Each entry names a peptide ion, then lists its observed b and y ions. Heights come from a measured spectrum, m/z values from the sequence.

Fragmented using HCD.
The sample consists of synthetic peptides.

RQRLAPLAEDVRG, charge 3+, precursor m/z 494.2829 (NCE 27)
221.138 1 b3(2+)
232.140 1 y2
277.680 1 b4(2+)
313.198 2 b5(2+)
331.209 56 y3
418.267 1 b7(2+)
428.730 2 y8(2+)
446.236 1 y4
453.785 1 b8(2+)
464.248 1 y9(2+)
518.307 3 b9(2+)
575.278 1 y5
575.820 100 b10(2+)
625.354 2 b11(2+)
646.315 3 y6
662.870 1 y12(2+)
759.400 1 y7
856.452 1 y8
927.489 1 y9

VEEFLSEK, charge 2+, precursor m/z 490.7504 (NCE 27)
147.113 9 y1
229.118 75 b2
276.155 3 y2
312.174 1 y5(2+)
358.161 10 b3
363.187 21 y3
441.216 2 y7(2+)
476.271 13 y4
505.229 2 b4
618.313 2 b5
623.340 26 y5
752.383 100 y6
881.425 49 y7

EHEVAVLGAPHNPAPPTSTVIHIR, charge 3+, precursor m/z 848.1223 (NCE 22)
175.119 6 y1
267.109 42 b2
396.151 31 b3
495.220 27 b4
560.827 100 y10(2+)
566.257 15 b5
570.793 9 b11(2+)
627.815 31 b12(2+)
644.872 7 y12(2+)
665.325 19 b6
711.860 90 b14(2+)
760.386 13 b15(2+)
778.409 31 b7
818.950 30 y15(2+)
835.431 10 b8
854.468 16 y16(2+)
882.979 52 y17(2+)
906.468 11 b9
939.521 26 y18(2+)
989.055 20 y19(2+)
1023.595 5 y9
1024.574 32 y20(2+)
1074.108 17 y21(2+)
1120.647 56 y10
1138.629 29 y22(2+)
1140.580 6 b11
1288.737 18 y12
1422.712 15 b14

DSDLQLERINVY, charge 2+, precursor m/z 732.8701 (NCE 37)
182.081 23 y1
203.066 23 b2
281.150 11 y2
318.093 100 b3
431.177 17 b4
479.235 5 b8(2+)
559.236 9 b5
664.378 30 y5
672.320 4 b6
793.420 41 y6
801.362 1 b7
906.504 76 y7
957.464 32 b8
1034.563 62 y8
1070.548 11 b9
1147.647 12 y9
1184.591 36 b10
1262.674 5 y10
1283.659 1 b11

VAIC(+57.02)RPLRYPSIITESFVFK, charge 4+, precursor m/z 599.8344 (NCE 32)
147.113 13 y1
171.113 17 b2
197.128 3 y3(2+)
284.197 2 b3
294.181 29 y2
393.250 7 y3
429.224 4 y7(2+)
438.576 3 b11(3+)
540.318 6 y4
547.648 3 b14(3+)
585.824 2 y10(2+)
599.670 7 y15(3+)
600.329 58 b5
627.350 24 y5
657.361 46 b11(2+)
705.047 10 y17(3+)
713.903 100 b12(2+)
715.882 2 y12(2+)
742.742 74 y18(3+)
766.421 94 y19(3+)
770.445 27 b13(2+)
793.932 3 y13(2+)
820.969 5 b14(2+)
850.475 5 y14(2+)
857.440 48 y7
885.490 6 b15(2+)
929.006 2 b16(2+)
970.524 6 y8
1002.540 8 b17(2+)